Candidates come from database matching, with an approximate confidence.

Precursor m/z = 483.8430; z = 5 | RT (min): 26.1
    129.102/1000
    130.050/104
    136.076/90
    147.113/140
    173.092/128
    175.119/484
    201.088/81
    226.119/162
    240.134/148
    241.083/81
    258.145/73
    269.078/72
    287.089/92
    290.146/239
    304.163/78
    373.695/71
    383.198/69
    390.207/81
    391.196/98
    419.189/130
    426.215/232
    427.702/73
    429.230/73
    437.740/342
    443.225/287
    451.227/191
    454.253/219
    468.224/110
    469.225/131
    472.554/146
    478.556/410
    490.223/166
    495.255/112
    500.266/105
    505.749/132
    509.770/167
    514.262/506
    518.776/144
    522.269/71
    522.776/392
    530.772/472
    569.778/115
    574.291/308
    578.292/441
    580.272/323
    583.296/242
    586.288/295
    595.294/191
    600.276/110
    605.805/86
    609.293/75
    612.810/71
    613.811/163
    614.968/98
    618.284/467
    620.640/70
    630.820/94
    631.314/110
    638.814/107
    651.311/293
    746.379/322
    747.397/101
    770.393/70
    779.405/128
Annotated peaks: y1 +R = 175.119; y2 +D = 290.146; y3 +E = 419.189; y4 +A = 490.223; y5 +Q = 618.284; y6 +K = 746.379; y6^2 = 373.695; y7^2 +K = 437.740; y8^2 +D = 495.255; y9^2 +A = 530.772; y10^2 +E = 595.294; y16^3 = 620.640; b2 +KE = 258.145; b4 +NA = 443.225; b9^2 = 514.262; b10^2 +Q = 578.292; b11^2 +A = 613.811; y5-H2O = 600.276; y7-NH3^2 = 429.230; y10-H2O^2 = 586.288; b2-H2O = 240.134; b9-NH3^2 = 505.749; b10-NH3^2 = 569.778; int. AE-CO = 173.092; int. AE = 201.088
ID: KENAIDRAEQAEADKKQAEDR
Posterior probability: 0.99
Mass error: +0.0 ppm | Intensity explained: 46% | From protein: Tropomyosin beta chain (TPM2, P07951) | Measured neutral mass: 2414.179 Da

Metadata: The biological source of the sample is Homo sapiens. Experimental condition: clinical group: histologically normal; time: fetal; material: gut; extract: basic reversed-phase peptide fractionation; method: basic reversed-phase fractionation, LTQ Orbitrap Elite; fraction: 02. For these spectra the fragmentation method was HCD.